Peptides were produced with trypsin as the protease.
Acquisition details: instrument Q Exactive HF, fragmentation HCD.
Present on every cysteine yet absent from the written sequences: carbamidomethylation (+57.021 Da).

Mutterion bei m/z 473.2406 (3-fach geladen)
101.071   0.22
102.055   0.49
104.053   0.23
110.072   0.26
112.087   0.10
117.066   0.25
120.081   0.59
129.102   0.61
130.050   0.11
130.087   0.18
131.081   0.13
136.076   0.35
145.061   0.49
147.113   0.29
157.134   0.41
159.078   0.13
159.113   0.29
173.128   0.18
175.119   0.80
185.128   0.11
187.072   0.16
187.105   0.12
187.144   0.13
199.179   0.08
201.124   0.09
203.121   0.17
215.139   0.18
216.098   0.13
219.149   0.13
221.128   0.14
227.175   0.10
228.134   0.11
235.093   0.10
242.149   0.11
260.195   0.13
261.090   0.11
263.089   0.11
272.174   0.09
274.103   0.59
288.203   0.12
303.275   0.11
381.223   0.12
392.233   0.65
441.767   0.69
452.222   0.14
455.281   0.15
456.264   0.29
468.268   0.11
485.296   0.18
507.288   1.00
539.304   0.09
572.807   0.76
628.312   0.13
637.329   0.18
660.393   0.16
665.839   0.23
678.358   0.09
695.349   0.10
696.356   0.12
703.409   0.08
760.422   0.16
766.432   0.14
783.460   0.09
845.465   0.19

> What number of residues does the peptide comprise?
Residues: 14.

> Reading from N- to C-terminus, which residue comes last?
Arginine, i.e. R.

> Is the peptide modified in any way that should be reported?
None to report.

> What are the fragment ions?
imm(E) 102.055
imm(M) 104.053
imm(R-17) 112.087
a(2) 117.066
b(2) 145.061
internal LA-28 157.134
internal GE-28 159.078
y(1) 175.119
internal LA 185.128
internal GE 187.072
internal GGL 228.134
internal MM-28 235.093
internal GLA 242.149
internal EM 261.090
internal MM 263.089
b(3) 274.103
y(8)^2 392.233
y(9)^2 441.767
y(4)-17 468.268
y(4) 485.296
y(10)^2 507.288
y(5)-17 539.304
y(11)^2 572.807
y(12)^2 637.329
y(13)^2 665.839
y(8)-17 766.432
y(8) 783.460

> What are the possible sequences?
SGEMMVGGLAPGRR (secure)